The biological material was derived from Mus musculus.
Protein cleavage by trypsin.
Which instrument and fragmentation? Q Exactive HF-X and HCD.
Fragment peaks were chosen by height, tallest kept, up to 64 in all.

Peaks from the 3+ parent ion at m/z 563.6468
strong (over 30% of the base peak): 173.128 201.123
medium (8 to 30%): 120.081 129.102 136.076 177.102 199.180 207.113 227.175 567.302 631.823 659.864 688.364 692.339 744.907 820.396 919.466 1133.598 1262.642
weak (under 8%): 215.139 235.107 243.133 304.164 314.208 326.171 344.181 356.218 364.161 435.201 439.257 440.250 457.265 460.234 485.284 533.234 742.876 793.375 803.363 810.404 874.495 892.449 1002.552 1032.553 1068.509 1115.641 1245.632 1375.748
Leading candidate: TVILETLVQKEMER
Est. probability: 0.99
Mods: none
Theoretical neutral mass: 1687.9179 Da
Explained intensity: 71%
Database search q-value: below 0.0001
Taxon: Mus musculus
Observed mass: 1687.919 Da
Annotation: 304.16 y2 +ER; 435.20 y3 +M; 692.34 y5 +KE; 820.40 y6 +Q; 919.47 y7 +V; 460.23 y7^2; 1032.55 y8 +L; 1133.60 y9 +T; 567.30 y9^2; 1262.64 y10 +E; 631.82 y10^2; 688.36 y11^2 +L; 744.91 y12^2 +I; 201.12 b2 +TV; 314.21 b3 +I; 803.36 y6-17; 173.13 a2; 199.18 internal IL-28; 215.14 internal TL; 227.18 internal IL; 243.13 internal LE; 326.17 internal LET-18; 344.18 internal LET; 356.22 internal ILE; 457.27 internal ILET